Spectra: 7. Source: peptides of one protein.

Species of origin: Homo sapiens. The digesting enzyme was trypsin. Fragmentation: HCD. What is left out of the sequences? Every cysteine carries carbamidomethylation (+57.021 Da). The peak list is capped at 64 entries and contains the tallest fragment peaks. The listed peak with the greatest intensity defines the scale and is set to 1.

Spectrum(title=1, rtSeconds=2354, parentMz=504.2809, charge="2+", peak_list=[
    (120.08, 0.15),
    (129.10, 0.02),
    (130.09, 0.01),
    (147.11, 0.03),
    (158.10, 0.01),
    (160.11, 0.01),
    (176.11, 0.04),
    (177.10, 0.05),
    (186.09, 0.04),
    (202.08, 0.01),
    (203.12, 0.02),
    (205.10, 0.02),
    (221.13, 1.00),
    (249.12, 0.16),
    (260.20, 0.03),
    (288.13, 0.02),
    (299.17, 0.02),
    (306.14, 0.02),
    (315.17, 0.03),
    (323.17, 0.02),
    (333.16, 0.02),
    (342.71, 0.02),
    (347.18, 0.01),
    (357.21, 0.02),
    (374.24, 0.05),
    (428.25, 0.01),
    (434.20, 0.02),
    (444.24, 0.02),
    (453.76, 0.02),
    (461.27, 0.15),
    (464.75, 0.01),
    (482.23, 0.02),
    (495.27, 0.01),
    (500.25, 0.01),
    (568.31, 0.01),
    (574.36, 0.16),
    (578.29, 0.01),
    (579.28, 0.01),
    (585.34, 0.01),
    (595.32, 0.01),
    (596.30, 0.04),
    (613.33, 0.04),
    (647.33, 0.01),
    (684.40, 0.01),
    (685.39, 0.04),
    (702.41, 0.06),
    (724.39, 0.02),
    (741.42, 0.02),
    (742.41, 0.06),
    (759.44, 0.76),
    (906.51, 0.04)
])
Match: TFGQLSNLK
Reliability: very strong
Close rivals: none close
What each peak is: y1 147.11 | y2 260.20 | y3 374.24 | y4 461.27 | y5 574.36 | y6 702.41 | y7 759.44 | y8 906.51 | y8++ 453.76 | b2 249.12 | b3 306.14 | b4 434.20 | y1-H2O 129.10 | y1-NH3 130.09 | y3-NH3 357.21 | y4-NH3 444.24 | y6-H2O 684.40 | y6-NH3 685.39 | y6-H2O++ 342.71 | y7-H2O 741.42 | y7-NH3 742.41 | b3-H2O 288.13 | a2 221.13 | prec-H2O++ 495.27 | int FG-CO 177.10 | int GQ 186.09 | int SN 202.08 | int FG 205.10 | int GQL 299.17 | int LSN 315.17 | int FGQ 333.16 | int LSNL 428.25 | imm(F) 120.08

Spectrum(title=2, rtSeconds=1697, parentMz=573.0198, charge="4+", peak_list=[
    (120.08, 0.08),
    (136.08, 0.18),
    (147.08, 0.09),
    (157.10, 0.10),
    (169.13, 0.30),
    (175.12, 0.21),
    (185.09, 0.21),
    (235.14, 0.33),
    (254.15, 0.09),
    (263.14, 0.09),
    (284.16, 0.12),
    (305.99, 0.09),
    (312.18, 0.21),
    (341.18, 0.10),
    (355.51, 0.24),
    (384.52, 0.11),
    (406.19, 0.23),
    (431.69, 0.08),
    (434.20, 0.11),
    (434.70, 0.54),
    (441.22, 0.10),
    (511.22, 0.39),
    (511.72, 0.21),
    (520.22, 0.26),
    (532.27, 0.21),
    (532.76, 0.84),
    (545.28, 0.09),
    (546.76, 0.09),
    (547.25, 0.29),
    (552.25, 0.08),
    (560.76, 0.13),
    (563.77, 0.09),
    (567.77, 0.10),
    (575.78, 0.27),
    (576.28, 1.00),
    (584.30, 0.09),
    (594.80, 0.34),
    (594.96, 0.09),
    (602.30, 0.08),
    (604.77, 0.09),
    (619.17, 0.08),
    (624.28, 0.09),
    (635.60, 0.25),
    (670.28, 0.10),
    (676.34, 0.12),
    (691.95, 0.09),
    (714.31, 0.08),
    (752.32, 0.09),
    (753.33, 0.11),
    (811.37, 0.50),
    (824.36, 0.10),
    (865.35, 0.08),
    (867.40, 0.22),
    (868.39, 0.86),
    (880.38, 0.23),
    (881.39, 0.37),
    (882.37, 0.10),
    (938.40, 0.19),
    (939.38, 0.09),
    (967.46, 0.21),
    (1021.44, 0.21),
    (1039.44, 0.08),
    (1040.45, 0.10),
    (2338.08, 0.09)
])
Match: SSSPHSSPGNTVSPVGPGSQ(+0.98)EHR
Reliability: very strong
Close rivals: none close
What each peak is: y1 175.12 | y2 312.18 | y3 441.22 | y6 714.31 | y7 811.37 | y7++ 406.19 | y8 868.39 | y8++ 434.70 | y9 967.46 | y10++ 532.76 | y10+++ 355.51 | y11++ 576.28 | y11+++ 384.52 | y13++ 676.34 | b7 670.28 | b9 824.36 | b10 938.40 | b11 1039.44 | b11++ 520.22 | y4-H2O 552.25 | y11-NH3++ 567.77 | b11-H2O 1021.44 | b11-H2O++ 511.22 | b11-NH3++ 511.72 | b12-H2O++ 560.76 | a2 147.08 | int VG 157.10 | int SP 185.09 | int PVG 254.15 | int VSP 284.16 | int SPVG 341.18 | b11 isotope 1040.45

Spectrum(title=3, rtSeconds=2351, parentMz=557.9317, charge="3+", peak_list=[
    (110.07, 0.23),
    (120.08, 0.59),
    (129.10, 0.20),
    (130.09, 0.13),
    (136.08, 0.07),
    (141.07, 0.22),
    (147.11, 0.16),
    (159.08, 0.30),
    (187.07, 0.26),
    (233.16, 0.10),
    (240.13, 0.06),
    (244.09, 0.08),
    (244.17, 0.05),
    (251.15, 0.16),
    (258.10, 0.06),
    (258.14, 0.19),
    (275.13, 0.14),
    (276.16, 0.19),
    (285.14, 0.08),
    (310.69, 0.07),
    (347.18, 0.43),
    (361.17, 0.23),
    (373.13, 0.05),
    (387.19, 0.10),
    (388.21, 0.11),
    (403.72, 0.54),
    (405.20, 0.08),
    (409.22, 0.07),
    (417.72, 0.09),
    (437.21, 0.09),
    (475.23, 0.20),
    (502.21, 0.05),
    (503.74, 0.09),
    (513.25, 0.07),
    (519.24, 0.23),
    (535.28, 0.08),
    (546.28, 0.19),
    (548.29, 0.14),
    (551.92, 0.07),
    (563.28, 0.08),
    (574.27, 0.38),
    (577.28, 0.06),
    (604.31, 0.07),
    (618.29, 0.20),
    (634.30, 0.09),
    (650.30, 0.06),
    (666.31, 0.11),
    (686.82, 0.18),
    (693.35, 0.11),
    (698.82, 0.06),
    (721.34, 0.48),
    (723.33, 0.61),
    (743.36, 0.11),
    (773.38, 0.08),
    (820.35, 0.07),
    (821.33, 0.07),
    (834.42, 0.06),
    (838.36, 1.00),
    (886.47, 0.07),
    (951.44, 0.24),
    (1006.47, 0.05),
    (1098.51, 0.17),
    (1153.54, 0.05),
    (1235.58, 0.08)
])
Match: GELHHFIDGFNEEK
Reliability: very strong
Close rivals: none close
What each peak is: y1 147.11 | y2 276.16 | y3 405.20 | y4 519.24 | y5 666.31 | y6 723.33 | y7 838.36 | y8 951.44 | y9 1098.51 | y10 1235.58 | y10++ 618.29 | y11++ 686.82 | y12++ 743.36 | b2 187.07 | b4 437.21 | b5 574.27 | b6 721.34 | b6++ 361.17 | b7 834.42 | b7++ 417.72 | b8++ 475.23 | b9 1006.47 | b9++ 503.74 | b10 1153.54 | b10++ 577.28 | b11++ 634.30 | b12++ 698.82 | y1-H2O 129.10 | y1-NH3 130.09 | y2-H2O 258.14 | y3-H2O 387.19 | y4-NH3 502.21 | y7-H2O 820.35 | y7-NH3 821.33 | a2 159.08 | a4 409.22 | a5 546.28 | a6 693.35 | prec-H2O+++ 551.92 | int NE 244.09 | int LH 251.15 | int HH 275.13 | int HF 285.14 | int NEE 373.13 | int LHH 388.21 | int HFID 513.25 | int LHHF 535.28 | imm(H) 110.07 | imm(F) 120.08

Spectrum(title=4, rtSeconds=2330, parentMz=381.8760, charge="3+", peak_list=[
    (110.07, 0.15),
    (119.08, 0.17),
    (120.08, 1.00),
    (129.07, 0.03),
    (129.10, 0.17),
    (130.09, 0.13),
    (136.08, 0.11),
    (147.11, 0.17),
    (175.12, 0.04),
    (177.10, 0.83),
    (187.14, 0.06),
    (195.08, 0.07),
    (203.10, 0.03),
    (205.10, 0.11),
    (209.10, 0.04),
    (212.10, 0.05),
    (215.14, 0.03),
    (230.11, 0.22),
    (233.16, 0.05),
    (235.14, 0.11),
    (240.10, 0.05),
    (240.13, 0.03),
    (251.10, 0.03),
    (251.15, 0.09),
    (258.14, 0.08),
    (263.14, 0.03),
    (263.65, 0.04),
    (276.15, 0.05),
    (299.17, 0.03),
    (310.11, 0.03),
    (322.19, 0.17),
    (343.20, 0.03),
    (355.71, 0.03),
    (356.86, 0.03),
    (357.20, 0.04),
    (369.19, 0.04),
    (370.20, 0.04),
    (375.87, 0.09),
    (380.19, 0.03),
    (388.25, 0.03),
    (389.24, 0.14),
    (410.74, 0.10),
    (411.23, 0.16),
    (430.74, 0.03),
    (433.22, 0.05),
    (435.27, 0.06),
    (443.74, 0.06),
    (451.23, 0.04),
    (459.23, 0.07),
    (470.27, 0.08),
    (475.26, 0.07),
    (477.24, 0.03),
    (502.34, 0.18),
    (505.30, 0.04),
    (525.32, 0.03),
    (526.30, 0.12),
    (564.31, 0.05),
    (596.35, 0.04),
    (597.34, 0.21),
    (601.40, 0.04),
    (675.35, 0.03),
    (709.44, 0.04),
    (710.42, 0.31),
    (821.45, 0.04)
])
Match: GFTQLAHLQ(+0.98)K
Reliability: very strong
Close rivals: none close
What each peak is: y1 147.11 | y2 276.15 | y3 389.24 | y4 526.30 | y4++ 263.65 | y5 597.34 | y5++ 299.17 | y6 710.42 | y6++ 355.71 | y8++ 470.27 | b2 205.10 | y1-H2O 129.10 | y1-NH3 130.09 | y2-H2O 258.14 | y7-NH3 821.45 | y7-NH3++ 411.23 | b7-H2O++ 369.19 | a2 177.10 | prec-H2O+++ 375.87 | int AH 209.10 | int TQ-H2O 212.10 | int TQ 230.11 | int HL 251.15 | int LAH 322.19 | int TQL 343.20 | int HLQ(+0.98) 380.19 | int LAHL 435.27 | int AHLQ(+0.98) 451.23 | imm(H) 110.07 | imm(F) 120.08

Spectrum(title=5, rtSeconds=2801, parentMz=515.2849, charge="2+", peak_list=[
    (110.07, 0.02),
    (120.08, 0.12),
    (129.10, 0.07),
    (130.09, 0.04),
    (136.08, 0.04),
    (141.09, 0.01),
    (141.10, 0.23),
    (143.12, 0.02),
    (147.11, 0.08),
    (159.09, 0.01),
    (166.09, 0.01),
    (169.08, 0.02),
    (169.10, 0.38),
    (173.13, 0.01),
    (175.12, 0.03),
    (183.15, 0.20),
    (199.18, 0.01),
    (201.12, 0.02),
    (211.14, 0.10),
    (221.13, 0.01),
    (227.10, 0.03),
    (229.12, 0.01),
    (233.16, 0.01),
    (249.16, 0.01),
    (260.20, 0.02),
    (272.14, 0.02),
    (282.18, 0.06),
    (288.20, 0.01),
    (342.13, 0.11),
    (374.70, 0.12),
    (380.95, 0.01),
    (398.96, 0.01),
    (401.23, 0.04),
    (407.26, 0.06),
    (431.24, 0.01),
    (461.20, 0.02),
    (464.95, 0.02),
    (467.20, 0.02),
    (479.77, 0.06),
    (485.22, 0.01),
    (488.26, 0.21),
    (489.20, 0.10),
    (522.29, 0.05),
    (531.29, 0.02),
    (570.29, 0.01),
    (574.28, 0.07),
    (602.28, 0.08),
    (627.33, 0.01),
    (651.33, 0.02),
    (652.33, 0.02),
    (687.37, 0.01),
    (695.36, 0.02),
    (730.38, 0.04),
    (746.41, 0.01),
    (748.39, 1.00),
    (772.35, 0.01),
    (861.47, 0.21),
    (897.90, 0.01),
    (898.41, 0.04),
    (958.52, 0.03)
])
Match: APLPEDFLK
Reliability: very strong
Close rivals: none close
What each peak is: y1 147.11 | y2 260.20 | y3 407.26 | y4 522.29 | y5 651.33 | y6 748.39 | y6++ 374.70 | y7 861.47 | y7++ 431.24 | y8 958.52 | y8++ 479.77 | b2 169.10 | b3 282.18 | y1-H2O 129.10 | y1-NH3 130.09 | y6-H2O 730.38 | a2 141.10 | int PL-CO 183.15 | int PL 211.14 | int PE 227.10 | int PED 342.13 | int PEDF 489.20 | int PEDFL 602.28 | imm(F) 120.08

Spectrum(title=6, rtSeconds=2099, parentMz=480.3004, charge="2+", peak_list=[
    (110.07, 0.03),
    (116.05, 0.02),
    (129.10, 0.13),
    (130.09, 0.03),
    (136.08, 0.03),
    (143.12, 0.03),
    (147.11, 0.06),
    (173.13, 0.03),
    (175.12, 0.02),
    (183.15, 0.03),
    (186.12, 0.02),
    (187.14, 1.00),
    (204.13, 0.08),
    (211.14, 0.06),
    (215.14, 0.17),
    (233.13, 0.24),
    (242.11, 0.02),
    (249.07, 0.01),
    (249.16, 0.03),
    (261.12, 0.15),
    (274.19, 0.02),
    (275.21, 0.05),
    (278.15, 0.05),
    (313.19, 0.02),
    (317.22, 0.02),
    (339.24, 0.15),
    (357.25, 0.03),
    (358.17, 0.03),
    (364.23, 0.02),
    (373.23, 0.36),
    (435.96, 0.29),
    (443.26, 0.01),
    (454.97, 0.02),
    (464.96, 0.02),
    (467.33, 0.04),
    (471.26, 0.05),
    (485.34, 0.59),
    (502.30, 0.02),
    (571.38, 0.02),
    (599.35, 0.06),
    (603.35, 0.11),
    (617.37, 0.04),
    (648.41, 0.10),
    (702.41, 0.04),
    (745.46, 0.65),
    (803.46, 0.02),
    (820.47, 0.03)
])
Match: TLPYPLKK
Reliability: very strong
Close rivals: none close
What each peak is: y1 147.11 | y2 275.21 | y4 485.34 | y5 648.41 | y6 745.46 | y6++ 373.23 | b2 215.14 | y1-H2O 129.10 | y1-NH3 130.09 | y4-H2O 467.33 | a2 187.14 | int LP-CO 183.15 | int LP 211.14 | int PY-CO 233.13 | int PY 261.12 | int PLK 339.24 | int PYP 358.17 | int LPYP 471.26 | int YPLK 502.30 | int PYPLK 599.35 | imm(Y) 136.08

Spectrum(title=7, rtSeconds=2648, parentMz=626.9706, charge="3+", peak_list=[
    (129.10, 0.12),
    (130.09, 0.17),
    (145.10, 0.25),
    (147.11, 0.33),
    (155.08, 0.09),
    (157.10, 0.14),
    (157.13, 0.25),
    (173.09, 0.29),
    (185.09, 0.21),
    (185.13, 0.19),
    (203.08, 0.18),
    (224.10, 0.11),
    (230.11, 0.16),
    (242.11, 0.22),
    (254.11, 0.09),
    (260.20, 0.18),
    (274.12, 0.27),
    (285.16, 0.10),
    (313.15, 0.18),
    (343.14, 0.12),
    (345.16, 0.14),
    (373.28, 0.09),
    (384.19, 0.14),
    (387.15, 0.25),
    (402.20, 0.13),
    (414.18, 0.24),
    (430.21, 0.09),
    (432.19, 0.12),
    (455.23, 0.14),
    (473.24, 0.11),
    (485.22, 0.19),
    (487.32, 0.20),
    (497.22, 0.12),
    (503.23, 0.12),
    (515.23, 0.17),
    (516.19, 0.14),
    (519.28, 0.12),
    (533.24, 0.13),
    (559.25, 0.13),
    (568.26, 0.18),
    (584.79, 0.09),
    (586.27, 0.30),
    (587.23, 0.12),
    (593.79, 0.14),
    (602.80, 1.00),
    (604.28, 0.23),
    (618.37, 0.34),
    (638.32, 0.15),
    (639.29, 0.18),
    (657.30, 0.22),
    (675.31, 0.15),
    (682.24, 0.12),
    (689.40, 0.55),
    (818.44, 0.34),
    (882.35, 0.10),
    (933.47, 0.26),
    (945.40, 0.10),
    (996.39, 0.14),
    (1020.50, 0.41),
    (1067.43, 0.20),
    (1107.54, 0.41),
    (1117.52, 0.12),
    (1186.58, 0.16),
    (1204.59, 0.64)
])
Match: ATSAAMAAPSSDEAMNLIK
Reliability: very strong
Close rivals: none close
What each peak is: y1 147.11 | y2 260.20 | y3 373.28 | y4 487.32 | y5 618.37 | y6 689.40 | y7 818.44 | y8 933.47 | y9 1020.50 | y10 1107.54 | y11 1204.59 | y11++ 602.80 | y12++ 638.32 | b2 173.09 | b5 402.20 | b6 533.24 | b7 604.28 | b8 675.31 | y1-H2O 129.10 | y1-NH3 130.09 | y11-H2O 1186.58 | y11-H2O++ 593.79 | b2-H2O 155.08 | b3-H2O 242.11 | b4-H2O 313.15 | b5-H2O 384.19 | b6-H2O 515.23 | b7-H2O 586.27 | b8-H2O 657.30 | a2 145.10 | int PS-CO 157.10 | int PS 185.09 | int AM 203.08 | int SAA 230.11 | int AAM 274.12 | int AAMA 345.16 | int PSSD 387.15 | int AMNL 430.21

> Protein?
PR domain zinc finger protein 1 (PRDM1, O75626).

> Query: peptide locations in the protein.
GELHHFIDGFNEEK (142-155), APLPEDFLK (303-311), SSSPHSSPGNTVSPVGPGSQEHR (349-371), ATSAAMAAPSSDEAMNLIK (533-551), TLPYPLKK (561-568), TFGQLSNLK (583-591), GFTQLAHLQK (611-620).

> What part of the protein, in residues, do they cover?
The covered part amounts to 92 of 825 residues (11%).